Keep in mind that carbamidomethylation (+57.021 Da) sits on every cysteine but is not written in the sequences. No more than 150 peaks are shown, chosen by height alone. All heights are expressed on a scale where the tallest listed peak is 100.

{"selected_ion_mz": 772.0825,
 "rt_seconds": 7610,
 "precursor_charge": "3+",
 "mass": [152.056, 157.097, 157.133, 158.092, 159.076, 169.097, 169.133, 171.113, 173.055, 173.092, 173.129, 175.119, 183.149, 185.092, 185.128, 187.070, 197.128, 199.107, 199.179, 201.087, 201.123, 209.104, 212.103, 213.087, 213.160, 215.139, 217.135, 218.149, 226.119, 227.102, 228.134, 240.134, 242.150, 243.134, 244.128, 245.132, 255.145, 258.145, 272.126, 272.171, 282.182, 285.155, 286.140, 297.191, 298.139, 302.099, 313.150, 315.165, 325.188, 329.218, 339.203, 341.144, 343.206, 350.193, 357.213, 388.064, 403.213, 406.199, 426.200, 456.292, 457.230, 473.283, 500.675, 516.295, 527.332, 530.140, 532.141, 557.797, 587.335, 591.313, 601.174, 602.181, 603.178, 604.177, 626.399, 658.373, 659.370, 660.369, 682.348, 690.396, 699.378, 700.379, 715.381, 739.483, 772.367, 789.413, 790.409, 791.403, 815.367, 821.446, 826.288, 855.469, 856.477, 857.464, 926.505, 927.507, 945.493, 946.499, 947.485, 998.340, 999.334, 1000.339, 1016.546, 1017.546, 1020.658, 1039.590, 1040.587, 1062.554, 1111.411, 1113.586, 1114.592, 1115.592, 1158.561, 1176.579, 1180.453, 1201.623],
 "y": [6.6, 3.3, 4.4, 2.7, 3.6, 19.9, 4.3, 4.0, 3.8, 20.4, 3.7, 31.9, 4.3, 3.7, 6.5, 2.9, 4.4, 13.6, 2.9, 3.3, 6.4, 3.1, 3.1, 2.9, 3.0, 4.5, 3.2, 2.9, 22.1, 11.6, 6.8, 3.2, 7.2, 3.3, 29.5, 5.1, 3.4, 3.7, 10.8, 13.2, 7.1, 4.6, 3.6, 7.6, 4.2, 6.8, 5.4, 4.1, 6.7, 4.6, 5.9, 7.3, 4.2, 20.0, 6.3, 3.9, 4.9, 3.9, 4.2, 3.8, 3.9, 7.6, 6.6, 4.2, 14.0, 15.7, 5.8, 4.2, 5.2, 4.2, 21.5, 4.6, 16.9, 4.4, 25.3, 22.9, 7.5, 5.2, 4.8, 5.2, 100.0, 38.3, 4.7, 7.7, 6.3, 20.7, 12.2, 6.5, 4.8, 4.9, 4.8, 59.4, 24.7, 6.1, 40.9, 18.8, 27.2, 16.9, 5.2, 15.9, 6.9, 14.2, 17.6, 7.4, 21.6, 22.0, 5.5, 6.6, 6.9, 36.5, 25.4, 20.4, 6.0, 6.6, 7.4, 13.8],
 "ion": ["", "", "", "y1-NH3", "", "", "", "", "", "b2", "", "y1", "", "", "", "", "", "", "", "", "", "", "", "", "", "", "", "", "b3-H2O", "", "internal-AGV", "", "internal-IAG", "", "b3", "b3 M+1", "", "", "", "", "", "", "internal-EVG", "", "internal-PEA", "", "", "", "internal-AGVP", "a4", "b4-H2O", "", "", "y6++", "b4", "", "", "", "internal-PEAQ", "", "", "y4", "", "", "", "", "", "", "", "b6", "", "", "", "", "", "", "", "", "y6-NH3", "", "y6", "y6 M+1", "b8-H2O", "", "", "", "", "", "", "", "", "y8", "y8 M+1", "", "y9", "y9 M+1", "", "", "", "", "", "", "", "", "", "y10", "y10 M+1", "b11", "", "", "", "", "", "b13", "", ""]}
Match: TAALFSAATEVGGVIAGVPEAQVR - 0.99
PTMs: none | Calculated monoisotopic mass: 2313.2329 Da | Precursor mass error: -3.1 ppm | Source protein: Octaprenyl diphosphate synthase (ddsA, Q5LX97) | Protein's organism: Ruegeria pomeroyi | Residues the ladder does not order: T1-A2, F5-S6, A7-V11, G17-V18, P19-E20, A21-V23
Probably mixed in: AAELEYLIGHAQPALIVALPAR, 3+, precursor 772.77. Ions: b3 272.126, y3 343.206, y4 456.292, y5 527.332, y6 626.399, y7 739.483, y10 1020.658

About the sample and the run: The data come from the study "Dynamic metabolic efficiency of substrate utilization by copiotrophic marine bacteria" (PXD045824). Organisms in this study: Alteromonas macleodii and Ruegeria pomeroyi DSS-3. Protein extracts, tryptic digest; trap and C18 Reprosil-Gold nanoLC column, 190 min formic acid/acetonitrile gradient; Orbitrap Fusion, orbitrap MS1 at 240000 resolution, data-dependent ion-trap MS/MS, label-free. Sample details: strain: DSS-3; material: cells; medium: acetate. Enzyme: trypsin. Measurements were performed with Orbitrap Fusion as the instrument.